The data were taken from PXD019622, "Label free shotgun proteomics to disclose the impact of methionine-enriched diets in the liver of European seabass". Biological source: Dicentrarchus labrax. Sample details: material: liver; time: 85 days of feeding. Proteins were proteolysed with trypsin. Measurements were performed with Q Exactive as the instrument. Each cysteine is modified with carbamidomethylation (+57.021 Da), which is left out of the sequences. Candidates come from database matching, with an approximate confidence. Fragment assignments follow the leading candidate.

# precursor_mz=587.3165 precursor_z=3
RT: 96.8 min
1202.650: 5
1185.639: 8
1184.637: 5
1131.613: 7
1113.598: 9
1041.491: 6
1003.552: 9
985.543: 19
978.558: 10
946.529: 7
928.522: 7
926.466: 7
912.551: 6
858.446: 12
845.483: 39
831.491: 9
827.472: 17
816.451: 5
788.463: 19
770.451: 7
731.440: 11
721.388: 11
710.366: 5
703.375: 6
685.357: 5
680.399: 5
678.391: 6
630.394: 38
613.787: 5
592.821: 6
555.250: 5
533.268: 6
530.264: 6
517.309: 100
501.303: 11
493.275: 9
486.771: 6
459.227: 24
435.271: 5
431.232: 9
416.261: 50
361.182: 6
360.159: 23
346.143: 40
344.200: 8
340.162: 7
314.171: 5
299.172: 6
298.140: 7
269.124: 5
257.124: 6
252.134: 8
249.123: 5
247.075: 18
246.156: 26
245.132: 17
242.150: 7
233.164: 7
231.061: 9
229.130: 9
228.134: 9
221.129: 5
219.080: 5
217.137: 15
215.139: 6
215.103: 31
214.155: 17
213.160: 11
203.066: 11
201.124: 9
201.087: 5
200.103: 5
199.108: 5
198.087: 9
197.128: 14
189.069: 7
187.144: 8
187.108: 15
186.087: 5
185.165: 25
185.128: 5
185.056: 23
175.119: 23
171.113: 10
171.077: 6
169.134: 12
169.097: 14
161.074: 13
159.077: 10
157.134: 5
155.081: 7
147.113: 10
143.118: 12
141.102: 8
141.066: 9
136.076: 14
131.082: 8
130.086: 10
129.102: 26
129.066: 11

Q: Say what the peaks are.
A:
  175.119 y1
  246.156 y2
  416.261 y4
  517.309 y5
  630.394 y6
  731.440 y7
  788.463 y8
  845.483 y9
  946.529 y10
  1003.552 y11
  1131.613 y13
  1202.650 y14
  215.103 b2
  346.143 b3
  459.227 b4
  229.130 y2-NH3
  770.451 y8-H2O
  827.472 y9-H2O
  928.522 y10-H2O
  985.543 y11-H2O
  493.275 y11-H2O 2+
  1113.598 y13-H2O
  1184.637 y14-H2O
  592.821 y14-H2O 2+
  187.108 a2
  431.232 a4
  129.066 internal AG
  131.082 internal GT-CO
  141.066 internal GT-H2O
  143.118 internal VA-CO
  157.134 internal IA-CO
  159.077 internal GT
  171.113 internal VA
  185.128 internal IA
  185.165 internal LV-CO
  186.087 internal GAG
  187.144 internal TI-CO
  197.128 internal TI-H2O
  200.103 internal AGA
  213.160 internal LV
  215.139 internal TI
  217.137 internal ML-CO
  219.080 internal DM-CO
  228.134 internal VAG
  242.150 internal GIA
  245.132 internal ML
  247.075 internal DM
  257.124 internal AGAG
  299.172 internal VAGA
  344.200 internal MLV
  360.159 internal DML

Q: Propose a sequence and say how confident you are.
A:
- VDMLVAGAGTGGTITGIAR (near certain)

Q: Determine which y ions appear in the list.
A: y1, y2, y4, y5, y6, y7, y8, y9, y10, y11, y13 and y14.

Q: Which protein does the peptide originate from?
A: Cystathionine beta-synthase (LOC127378551, A0A8C4F3S7), residues 277 to 295.

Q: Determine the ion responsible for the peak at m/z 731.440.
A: Ion: y7. m/z: 731.440. Corresponds to the last 7 residues (TITGIAR), charge 1+.

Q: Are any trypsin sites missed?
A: Zero missed sites.